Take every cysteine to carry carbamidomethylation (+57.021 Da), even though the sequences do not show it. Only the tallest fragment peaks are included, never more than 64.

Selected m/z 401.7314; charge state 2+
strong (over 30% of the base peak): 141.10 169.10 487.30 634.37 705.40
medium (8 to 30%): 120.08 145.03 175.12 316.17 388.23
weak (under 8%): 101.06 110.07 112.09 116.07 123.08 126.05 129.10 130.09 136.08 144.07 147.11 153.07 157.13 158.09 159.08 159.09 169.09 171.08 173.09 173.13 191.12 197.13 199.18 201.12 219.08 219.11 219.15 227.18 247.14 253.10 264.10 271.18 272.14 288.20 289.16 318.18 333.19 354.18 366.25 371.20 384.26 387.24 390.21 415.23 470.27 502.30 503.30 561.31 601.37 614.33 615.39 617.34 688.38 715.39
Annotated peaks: R-NH3 immonium 112.09; F immonium 120.08; a(2) 141.10; y(1)-NH3 158.09; b(2) 169.10; y(1) 175.12; int AF-CO 191.12; int AF 219.11; int FV-CO 219.15; int FV 247.14; y(2)-NH3 272.14; y(2) 289.16; b(3) 316.17; int AFV 318.18; y(3)-NH3 371.20; a(4) 387.24; y(3) 388.23; b(4) 415.23; y(4)-NH3 470.27; y(4) 487.30; y(5)-NH3 617.34; y(5) 634.37; y(6)-NH3 688.38; y(6) 705.40
Suggested sequence: PAFVVNR
Match probability: 99%
Chemical formula: C37H59N11O9
Error: -1.8 ppm
Cleavages seen: 6 of 6
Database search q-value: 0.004
Termini: one end was not made by the enzyme
Order taken from the database: none

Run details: Digested with trypsin. Instrument = Orbitrap Exploris 480; fragmentation = HCD.